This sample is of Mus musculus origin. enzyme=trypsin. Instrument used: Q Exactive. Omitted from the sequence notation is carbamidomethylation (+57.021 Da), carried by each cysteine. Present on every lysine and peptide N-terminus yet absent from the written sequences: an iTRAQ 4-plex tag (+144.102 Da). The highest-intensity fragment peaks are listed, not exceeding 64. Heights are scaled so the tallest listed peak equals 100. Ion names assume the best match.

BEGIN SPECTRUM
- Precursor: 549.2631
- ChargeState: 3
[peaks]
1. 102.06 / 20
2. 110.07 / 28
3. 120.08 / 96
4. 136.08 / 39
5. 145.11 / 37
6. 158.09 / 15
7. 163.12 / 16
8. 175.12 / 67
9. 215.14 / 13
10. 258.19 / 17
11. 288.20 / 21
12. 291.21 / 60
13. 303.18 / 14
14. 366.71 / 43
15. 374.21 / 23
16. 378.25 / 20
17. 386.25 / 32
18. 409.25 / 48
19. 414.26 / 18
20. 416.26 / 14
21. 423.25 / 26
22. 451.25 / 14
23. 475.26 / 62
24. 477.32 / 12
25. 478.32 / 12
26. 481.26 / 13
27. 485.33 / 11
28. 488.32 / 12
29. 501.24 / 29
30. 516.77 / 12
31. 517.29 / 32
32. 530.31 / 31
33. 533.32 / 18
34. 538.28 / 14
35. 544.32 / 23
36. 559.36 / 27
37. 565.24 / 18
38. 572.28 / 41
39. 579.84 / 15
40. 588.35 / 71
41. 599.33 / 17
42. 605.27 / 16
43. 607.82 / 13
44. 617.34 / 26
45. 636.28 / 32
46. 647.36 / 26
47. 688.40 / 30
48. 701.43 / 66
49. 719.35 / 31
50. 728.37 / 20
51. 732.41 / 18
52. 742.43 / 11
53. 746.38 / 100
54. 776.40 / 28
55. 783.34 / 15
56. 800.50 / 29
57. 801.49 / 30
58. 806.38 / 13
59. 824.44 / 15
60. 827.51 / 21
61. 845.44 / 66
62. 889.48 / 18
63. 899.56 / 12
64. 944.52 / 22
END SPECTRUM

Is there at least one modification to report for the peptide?
Yes; oxidation on M10.

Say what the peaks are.
Imm-F: 120.08
y(1): 175.12
y(5)-CH4SO: 572.28
tag ion: 145.11
b(2): 386.25
y(5): 636.28
y(6)-CH4SO: 719.35
y(4)-CH4SO: 501.24
b(5): 776.40
b(4): 647.36
Imm-E: 102.06
y(4): 565.24
b(3): 533.32
b(1): 258.19
y(1)-NH3: 158.09
y(6): 783.34
y(7)-CH4SO: 806.38

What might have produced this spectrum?
IQFNESFAEM[+15.9949]NR
Assignment confidence: very high, 99%

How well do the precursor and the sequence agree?
Computed m/z 549.2635, giving -0.8 ppm error.

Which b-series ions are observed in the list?
b1, b2, b3, b4 and b5.